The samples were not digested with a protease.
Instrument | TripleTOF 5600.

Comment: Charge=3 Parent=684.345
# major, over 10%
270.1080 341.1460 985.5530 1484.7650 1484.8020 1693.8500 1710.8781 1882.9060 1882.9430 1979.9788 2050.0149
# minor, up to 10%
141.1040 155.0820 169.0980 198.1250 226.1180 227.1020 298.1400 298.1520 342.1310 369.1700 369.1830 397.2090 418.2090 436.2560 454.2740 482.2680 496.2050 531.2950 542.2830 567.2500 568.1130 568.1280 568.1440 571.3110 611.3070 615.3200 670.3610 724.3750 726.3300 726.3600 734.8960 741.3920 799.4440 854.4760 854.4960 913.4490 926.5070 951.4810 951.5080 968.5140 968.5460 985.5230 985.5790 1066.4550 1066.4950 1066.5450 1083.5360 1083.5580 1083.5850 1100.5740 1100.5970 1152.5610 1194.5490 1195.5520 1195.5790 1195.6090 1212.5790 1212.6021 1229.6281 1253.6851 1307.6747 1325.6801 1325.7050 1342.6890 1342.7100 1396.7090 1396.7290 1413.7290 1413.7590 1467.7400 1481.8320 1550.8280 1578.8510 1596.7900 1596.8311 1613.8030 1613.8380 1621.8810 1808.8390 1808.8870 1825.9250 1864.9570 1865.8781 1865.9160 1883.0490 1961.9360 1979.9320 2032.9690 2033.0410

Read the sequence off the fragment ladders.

With a charge of 3+, the precursor at m/z 684.345 amounts to 2050.013 Da as a neutral molecule.

The y series is read from the C-terminus and starts from water plus a proton (19.018):
y ion 418.2090: +399.1912 = a gap, left open
y ion 531.2950: +113.0860 = L/I
y ion 985.5530: +454.2580 = a gap, left open
y ion 1100.5740: +115.0210 = D
y ion 1229.6281: +129.0541 = E
y ion 1342.7100: +113.0819 = L/I
y ion 1413.7590: +71.0490 = A
y ion 1613.8380: +200.0790 = possibly A + E, or C + P
y ion 1710.8781: +97.0401 = P
y ion 1882.9430: +172.0649 = possibly A + T, or D + G
y ion 1979.9788: +97.0358 = P
Final y -> MH+: 71.04 = A

b ladder as read from the N-terminus, with a proton (1.007) as the base:
b2 169.0980: +168.0907 = possibly A + P
b3 226.1180: +57.0200 = G
b4 341.1460: +115.0280 = D
b6 567.2500: +226.1040 = possibly E + P

From b 567.2500, y 1613.8380 and the neutral mass: 129.06 = E
From b 567.2500, y 1413.7590 and the neutral mass: 71.02 = A

Partial sequence: APGDPEAALED[454.2580 Da]L[399.1912 Da]. Any L could be I.

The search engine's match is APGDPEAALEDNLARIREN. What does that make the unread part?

454.2580: NLAR, 454.265 by calculation
399.1912: REN, 399.187 by calculation
Peptide mass: 2050.008 Da (calculated).

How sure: very high, 99%
Annotated peaks: 1710.8781 = y15; 1979.9788 = y18; 1693.8500 = y15-NH3; 270.1080 = int(PGD); 341.1460 = b4; 1882.9430 = y17; 1484.7650 = y13; 985.5530 = y8; 227.1020 = int(PE); 968.5140 = y8-NH3; 1467.7400 = y13-NH3; 1613.8380 = y14; 141.1040 = a2; 1413.7590 = y12; 298.1400 = int(PEA); 1825.9250 = y16; 1865.9160 = y17-NH3; 741.3920 = y6-NH3; 1396.7090 = y12-NH3; 1961.9360 = y18-H2O; 169.0980 = b2; 1596.7900 = y14-NH3; 1342.7100 = y11; 226.1180 = b3; 155.0820 = int(PG); 1083.5580 = y9-NH3; 198.1250 = a3; 1212.6021 = y10-NH3; 854.4760 = y7-NH3; 1325.6801 = y11-NH3; 342.1310 = int(DPE); 1100.5740 = y9; 615.3200 = y10^2; 531.2950 = y4; 1229.6281 = y10; 951.4810 = b18-NH3^2; 1808.8870 = y16-NH3; 913.4490 = y16^2; 670.3610 = y5-NH3; 567.2500 = b6; 496.2050 = int(PGDPE); 542.2830 = y9-NH3^2; 611.3070 = int(PEAALE); 436.2560 = y7^2; 1066.4550 = b11; 418.2090 = y3